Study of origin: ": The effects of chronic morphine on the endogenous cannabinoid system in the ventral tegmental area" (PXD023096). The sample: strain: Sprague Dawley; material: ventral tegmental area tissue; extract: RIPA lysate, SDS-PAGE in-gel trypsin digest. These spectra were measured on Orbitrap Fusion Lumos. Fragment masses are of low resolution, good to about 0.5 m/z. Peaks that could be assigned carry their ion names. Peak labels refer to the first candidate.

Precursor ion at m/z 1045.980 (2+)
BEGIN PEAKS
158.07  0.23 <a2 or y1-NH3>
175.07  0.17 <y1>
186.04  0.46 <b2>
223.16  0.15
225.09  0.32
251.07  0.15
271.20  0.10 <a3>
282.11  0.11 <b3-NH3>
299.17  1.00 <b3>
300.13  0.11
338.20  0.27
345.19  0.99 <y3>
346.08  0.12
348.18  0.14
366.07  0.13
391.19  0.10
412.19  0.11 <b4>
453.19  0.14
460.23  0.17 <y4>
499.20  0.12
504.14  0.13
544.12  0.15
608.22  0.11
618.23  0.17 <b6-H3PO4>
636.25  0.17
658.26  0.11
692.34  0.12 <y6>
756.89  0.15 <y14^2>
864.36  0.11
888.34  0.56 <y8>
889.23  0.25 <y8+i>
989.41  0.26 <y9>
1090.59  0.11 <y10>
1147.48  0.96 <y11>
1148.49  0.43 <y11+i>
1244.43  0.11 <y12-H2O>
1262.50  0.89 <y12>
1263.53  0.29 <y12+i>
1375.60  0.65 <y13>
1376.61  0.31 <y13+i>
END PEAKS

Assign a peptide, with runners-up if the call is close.
NALIS(ph)HLDGTTPVCEDIGR
Confidence: 0.99

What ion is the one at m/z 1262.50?
Assignment for m/z 1262.50: y12, i.e. the last 12 residues (DGTTPVCEDIGR), charge 1+.